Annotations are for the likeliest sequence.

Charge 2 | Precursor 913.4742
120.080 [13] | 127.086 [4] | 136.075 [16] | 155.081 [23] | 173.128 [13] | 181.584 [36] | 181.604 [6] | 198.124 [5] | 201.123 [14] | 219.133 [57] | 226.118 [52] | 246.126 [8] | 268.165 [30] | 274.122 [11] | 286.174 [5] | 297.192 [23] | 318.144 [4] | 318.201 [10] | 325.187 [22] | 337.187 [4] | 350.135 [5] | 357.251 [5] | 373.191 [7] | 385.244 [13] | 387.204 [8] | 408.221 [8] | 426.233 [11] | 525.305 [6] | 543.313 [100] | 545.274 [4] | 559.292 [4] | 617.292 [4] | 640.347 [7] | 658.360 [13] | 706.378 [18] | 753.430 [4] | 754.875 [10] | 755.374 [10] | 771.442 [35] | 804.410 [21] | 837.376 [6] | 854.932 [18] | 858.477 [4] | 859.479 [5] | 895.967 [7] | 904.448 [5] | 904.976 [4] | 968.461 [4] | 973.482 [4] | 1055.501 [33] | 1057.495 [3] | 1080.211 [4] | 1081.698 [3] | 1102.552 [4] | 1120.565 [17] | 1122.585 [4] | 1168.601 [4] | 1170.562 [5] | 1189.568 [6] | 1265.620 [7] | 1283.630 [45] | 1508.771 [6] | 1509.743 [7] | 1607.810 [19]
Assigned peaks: 120.080 = imm. F | 136.075 = imm. Y | 155.081 = b2-H2O+ | 201.123 = y2-H2O+ | 219.133 = y2+ | 226.118 = internal PGA | 246.126 = internal C[+57.0215]L-CO | 268.165 = b3-H2O+ | 274.122 = internal C[+57.0215]L | 286.174 = b3+ | 318.144 = internal YPG | 318.201 = y3+ | 325.187 = internal PGAV | 350.135 = internal SDF | 357.251 = a4+ | 373.191 = internal LVC[+57.0215] | 385.244 = b4+ | 387.204 = internal C[+57.0215]LI | 426.233 = internal PGAVT | 525.305 = y6-H2O+ | 543.313 = y6+ | 545.274 = b5+ | 640.347 = b6-H2O+ | 658.360 = b6+ | 706.378 = y7+ | 753.430 = b7-H2O+ | 771.442 = b7+ | 858.477 = b8+ | 968.461 = y9+ | 1055.501 = y10+ | 1102.552 = b10-H2O+ | 1120.565 = b10+ | 1265.620 = b11-H2O+ | 1283.630 = b11+ | 1607.810 = b15+
Sequences that fit:
1. ATLVC[+57.0215]LISDFYPGAVTV (high, 99%)
Modifications: carbamidomethylation on C5
Chemical formula: C84H132N18O25S
Share of listed intensity explained: 73%
Bond coverage: 10 of 16
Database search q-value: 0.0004

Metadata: Origin (species): Homo sapiens. The proteins underwent trypsin digestion. MS instrument: Orbitrap Eclipse | fragmentation: HCD.